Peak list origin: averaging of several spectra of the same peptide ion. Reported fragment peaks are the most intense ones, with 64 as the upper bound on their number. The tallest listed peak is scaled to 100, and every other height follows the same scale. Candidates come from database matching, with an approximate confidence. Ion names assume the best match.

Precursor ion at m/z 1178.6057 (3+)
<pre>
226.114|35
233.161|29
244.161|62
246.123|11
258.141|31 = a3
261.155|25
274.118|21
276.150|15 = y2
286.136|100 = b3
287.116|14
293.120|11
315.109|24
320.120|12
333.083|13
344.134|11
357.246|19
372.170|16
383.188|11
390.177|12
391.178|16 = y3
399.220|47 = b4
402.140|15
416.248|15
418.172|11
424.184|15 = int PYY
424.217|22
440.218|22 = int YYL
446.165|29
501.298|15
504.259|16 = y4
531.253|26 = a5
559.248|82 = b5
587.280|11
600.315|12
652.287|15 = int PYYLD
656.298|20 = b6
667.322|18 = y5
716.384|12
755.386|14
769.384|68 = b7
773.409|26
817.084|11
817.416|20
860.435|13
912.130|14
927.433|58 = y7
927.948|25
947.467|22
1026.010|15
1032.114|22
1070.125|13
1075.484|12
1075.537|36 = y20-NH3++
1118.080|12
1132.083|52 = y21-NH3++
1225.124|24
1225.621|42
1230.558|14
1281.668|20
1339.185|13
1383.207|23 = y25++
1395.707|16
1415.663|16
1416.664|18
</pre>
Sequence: DGILC[Carbamidomethyl]PIPQYPLYSASIALHGGALVPYYLDEK (confidence 0.90)
Modifications: carbamidomethylation on C5 | Chemical formula: C165H249N37O47S | Explained intensity: 44% | Order not shown by the fragments: D1-I3, P8-V25, P26-Y27, E31-K32

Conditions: Sample from Zea mays. How were the ions fragmented? By CID.